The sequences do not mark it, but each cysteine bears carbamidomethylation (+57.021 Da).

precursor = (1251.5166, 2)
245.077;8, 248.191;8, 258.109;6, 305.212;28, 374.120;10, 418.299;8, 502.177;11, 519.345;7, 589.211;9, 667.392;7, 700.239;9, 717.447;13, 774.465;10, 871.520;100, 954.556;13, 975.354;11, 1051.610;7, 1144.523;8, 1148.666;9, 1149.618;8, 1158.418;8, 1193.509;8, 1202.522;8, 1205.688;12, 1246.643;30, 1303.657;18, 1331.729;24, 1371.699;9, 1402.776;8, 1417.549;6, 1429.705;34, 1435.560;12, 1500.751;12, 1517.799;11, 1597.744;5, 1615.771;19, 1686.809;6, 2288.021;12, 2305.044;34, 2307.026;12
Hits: {"DEEQSEADAGS(ph)GPPT(ph)PGPTTLGPK(+4)": "firm, 99%"}
Mods: phosphorylation on S11, phosphorylation on T15 and a SILAC label on K24
Molecular formula: C97H150[2H]4N26O47P2
Calculated monoisotopic mass: 2501.0186 Da
Bonds covered: 14 of 23
Protein: Helicase SRCAP (SRCAP, Q6ZRS2)
Location: 558-581
Residues the ladder does not order: D1-E2, E6-A9, G10-S11, P13-T15, P18-T19, P23-K24
Peak assignments: 871.520: y9, 1429.705: y15-H3PO4, 1246.643: y12, 305.212: y3, 1615.771: y17-H3PO4, 1303.657: y13, 717.447: y7, 954.556: y10-H3PO4, 1500.751: y16-H3PO4, 1205.688: y13-H3PO4, 502.177: b4, 975.354: b9, 774.465: y8, 374.120: b3, 700.239: b6-H2O, 589.211: b5, 1148.666: y12-H3PO4, 1158.418: b12-H3PO4, 1202.522: prec-H3PO4²⁺, 245.077: b2, 418.299: y4, 248.191: y2, 519.345: y5, 1051.610: y11-H3PO4, 1686.809: y18-H3PO4, 258.109: internal EQ

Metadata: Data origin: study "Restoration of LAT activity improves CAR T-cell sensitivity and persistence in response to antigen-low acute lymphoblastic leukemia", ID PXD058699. Origin (species): Homo sapiens. The proteins had been digested by trypsin. These spectra were measured on Q Exactive HF-X. Multiply charged fragments may be listed at their singly charged m/z, since the data were charge-deconvoluted.